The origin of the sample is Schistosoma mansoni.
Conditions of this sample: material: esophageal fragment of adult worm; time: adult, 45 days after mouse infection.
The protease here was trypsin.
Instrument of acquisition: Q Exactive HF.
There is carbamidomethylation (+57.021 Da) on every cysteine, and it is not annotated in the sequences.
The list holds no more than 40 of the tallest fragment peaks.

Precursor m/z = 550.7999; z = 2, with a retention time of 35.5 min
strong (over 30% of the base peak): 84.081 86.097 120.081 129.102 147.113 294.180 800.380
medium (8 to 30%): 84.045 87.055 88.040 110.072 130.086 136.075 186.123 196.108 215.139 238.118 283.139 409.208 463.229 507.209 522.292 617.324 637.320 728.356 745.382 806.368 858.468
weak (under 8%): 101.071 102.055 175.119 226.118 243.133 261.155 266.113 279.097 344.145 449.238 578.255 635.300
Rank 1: ELIQENLNK
Confidence in the match: 99%
Next best: none
Modifications: none | Elemental formula: C47H81N13O17 | Monoisotopic mass: 1099.5873 Da | Precursor mass error: -1.9 ppm | Explained intensity: 53% | Bonds covered: 5 of 8 | Protein match: Putative programmed cell death 6-interacting protein (A0A3Q0KIV9) | Protein's organism: Schistosoma mansoni | Observed mass: 1099.585 Da | Residues whose order the peaks leave open: E1-L2, E5-L7
Ion assignments: y1 (147.113), y2 (261.155), y5 (617.324), y6 (745.382), y7 (858.468), b2 (243.133), y1-H2O (129.102), y1-NH3 (130.086), y6-NH3 (728.356), a1 (102.055), a2 (215.139), imm(E-H2O) (84.045), imm(K-NH3) (84.081), imm(L/I) (86.097), imm(N) (87.055), imm(Q) (101.071)
Looks chimeric with: NGKYDLDFK, charge 2, m/z 550.27; its peaks: y2 (294.180), y3 (409.208), b4 (463.229), y4 (522.292), b5 (578.255), y5 (637.320), y6 (800.380), b7 (806.368)